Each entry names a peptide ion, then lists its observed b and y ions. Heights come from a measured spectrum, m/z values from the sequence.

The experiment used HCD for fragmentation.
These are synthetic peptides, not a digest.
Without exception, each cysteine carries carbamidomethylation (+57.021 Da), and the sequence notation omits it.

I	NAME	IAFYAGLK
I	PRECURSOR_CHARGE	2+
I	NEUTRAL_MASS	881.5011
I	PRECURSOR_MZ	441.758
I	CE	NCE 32
m/e,I,Ion
147.1128,112,y1
185.1284,406,b2
260.1969,88,y2
317.2183,292,y3
332.1969,19,b3
349.6972,20,y6²⁺
388.2554,411,y4
551.3188,359,y5
623.3188,37,b6
698.3872,999,y6
769.4243,957,y7

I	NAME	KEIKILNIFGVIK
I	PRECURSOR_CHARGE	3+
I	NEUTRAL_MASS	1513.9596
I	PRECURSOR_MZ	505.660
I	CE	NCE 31
m/e,I,Ion
147.1128,578,y1
250.1656,49,b4²⁺
258.1448,36,b2
260.1969,314,y2
282.1812,57,y5²⁺
306.7076,65,b5²⁺
338.7232,28,y6²⁺
359.2653,49,y3
363.2496,76,b6²⁺
371.2289,199,b3
416.2867,408,y4
420.2711,63,b7²⁺
452.2867,72,y8²⁺
476.8131,66,b8²⁺
499.3239,138,b4
550.3474,32,b9²⁺
563.3552,999,y5
572.8763,185,y10²⁺
578.8581,114,b10²⁺
612.4079,158,b5
628.3923,111,b11²⁺
629.4183,219,y11²⁺
676.4392,346,y6
684.9343,256,b12²⁺
693.9396,292,y12²⁺
725.4920,71,b6
790.4822,433,y7
839.5349,87,b7
903.5662,227,y8
952.6190,37,b8
1016.6503,149,y9
1099.6874,12,b9
1144.7452,31,y10
1156.7089,61,b10
1255.7772,52,b11

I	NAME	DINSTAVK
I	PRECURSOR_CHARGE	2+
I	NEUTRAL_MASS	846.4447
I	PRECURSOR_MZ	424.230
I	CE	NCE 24
m/e,I,Ion
147.1128,85,y1
229.1183,190,b2
343.1612,30,b3
418.2660,35,y4
505.2980,103,y5
619.3409,999,y6

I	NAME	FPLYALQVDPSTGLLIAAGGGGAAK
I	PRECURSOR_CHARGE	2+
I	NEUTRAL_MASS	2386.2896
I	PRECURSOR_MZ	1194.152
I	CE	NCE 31
m/e,I,Ion
147.1128,41,y1
218.1499,49,y2
245.1284,208,b2
346.2085,89,y4
358.2125,298,b3
403.2299,77,y5
460.2514,96,y6
517.2729,320,y7
521.2758,239,b4
588.3100,232,y8
592.3130,347,b5
659.3471,489,y9
705.3970,287,b6
728.3937,30,y17²⁺
772.4312,197,y10
833.4556,281,b7
885.5153,147,y11
932.5240,225,b8
1047.5509,306,b9
1055.6207,118,y13
1156.6685,50,y14
1243.7004,43,y15
1340.7533,999,y16
1455.7802,488,y17
1502.7889,40,b14
1554.8486,236,y18
1682.9072,142,y19
1795.9912,88,y20
1867.0283,52,y21

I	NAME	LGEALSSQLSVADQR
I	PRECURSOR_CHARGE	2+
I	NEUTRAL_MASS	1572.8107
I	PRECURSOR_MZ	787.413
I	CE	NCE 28
m/e,I,Ion
171.1128,64,b2
175.1190,135,y1
300.1554,170,b3
303.1775,353,y2
371.1925,457,b4
418.2045,110,y3
484.2766,150,b5
489.2416,263,y4
571.3086,75,b6
588.3100,147,y5
658.3406,88,b7
675.3420,424,y6
786.3992,95,b8
788.4261,606,y7
899.4833,116,b9
916.4847,253,y8
986.5153,84,b10
1003.5167,456,y9
1090.5487,999,y10
1203.6328,222,y11